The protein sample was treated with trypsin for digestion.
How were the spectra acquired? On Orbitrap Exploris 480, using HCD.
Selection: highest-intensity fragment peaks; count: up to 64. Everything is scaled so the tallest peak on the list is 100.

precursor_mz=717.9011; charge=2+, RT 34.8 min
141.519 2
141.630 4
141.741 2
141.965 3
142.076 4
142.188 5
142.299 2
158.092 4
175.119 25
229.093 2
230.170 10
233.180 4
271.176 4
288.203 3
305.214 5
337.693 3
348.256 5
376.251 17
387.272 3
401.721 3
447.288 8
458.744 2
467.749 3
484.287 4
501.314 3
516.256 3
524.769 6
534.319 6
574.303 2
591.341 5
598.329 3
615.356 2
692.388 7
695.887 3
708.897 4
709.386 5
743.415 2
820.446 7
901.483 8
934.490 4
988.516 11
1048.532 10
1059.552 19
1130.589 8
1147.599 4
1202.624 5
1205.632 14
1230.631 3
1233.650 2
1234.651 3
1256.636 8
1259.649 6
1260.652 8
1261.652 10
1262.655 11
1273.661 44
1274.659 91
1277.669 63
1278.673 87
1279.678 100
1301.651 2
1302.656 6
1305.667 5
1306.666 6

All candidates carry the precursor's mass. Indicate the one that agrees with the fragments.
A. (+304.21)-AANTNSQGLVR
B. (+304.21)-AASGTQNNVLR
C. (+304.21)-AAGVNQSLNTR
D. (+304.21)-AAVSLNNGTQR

B; (+304.21)-AASGTQNNVLR.

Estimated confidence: 0.99
Peak annotations: y1 (175.119); y10 (1059.552); b1 (376.251); y9 (988.516); b8 (1048.532); b2 (447.288); y8 (901.483); b6 (820.446); b5 (692.388); b3 (534.319); a1 (348.256); cleaved tag (305.214); b4 (591.341); prec-NH3 2+ (709.386); b7 (934.490); y4-NH3 (484.287); b9 (1147.599); y2-NH3 (271.176); y1-NH3 (158.092); prec-H2O 2+ (708.897); y5-NH3 (598.329); y4 (501.314); y2 (288.203); y3 (387.272); y6 (743.415); y5 (615.356)